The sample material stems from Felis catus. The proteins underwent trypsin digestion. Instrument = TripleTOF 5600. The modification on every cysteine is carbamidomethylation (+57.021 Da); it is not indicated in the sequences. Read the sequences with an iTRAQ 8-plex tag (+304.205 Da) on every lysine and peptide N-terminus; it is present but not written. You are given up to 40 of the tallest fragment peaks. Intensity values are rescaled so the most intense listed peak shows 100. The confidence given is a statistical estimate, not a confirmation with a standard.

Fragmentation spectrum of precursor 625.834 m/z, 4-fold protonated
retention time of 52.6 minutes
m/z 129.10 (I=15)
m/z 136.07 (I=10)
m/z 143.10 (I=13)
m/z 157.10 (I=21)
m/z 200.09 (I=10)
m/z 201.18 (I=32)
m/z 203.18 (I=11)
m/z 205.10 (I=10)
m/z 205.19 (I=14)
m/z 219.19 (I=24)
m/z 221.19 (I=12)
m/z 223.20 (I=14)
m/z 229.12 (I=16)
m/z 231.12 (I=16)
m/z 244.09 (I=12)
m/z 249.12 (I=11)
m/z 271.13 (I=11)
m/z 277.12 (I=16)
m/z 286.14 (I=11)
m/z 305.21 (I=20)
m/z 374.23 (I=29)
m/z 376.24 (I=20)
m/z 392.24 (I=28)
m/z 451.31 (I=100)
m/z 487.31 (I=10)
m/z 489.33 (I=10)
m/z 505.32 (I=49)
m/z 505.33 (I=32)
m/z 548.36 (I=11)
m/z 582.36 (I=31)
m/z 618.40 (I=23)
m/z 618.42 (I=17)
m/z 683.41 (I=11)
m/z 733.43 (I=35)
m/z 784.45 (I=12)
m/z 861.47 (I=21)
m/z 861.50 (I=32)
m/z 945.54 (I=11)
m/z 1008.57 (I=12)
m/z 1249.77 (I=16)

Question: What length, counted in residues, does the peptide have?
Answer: Its length is 16 residues.

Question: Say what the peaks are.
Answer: int GVE 286.14; tag ion 305.21; b1 392.24; y1 451.31; b2 505.33; y2 582.36; b3 618.42; y3 683.41; b4 733.43; y4 784.45; b5 861.50; b6 1008.57

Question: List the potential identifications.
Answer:
1) SLIDQFFGVEFETTMK (confidence 99%)

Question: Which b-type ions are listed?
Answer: b1, b2, b3, b4, b5 and b6.

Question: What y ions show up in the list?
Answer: y1, y2, y3 and y4.

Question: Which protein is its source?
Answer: Ubiquitin carboxyl-terminal hydrolase (USP14, A0ABI7WMJ3), residues 320 to 335.

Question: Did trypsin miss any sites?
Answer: None.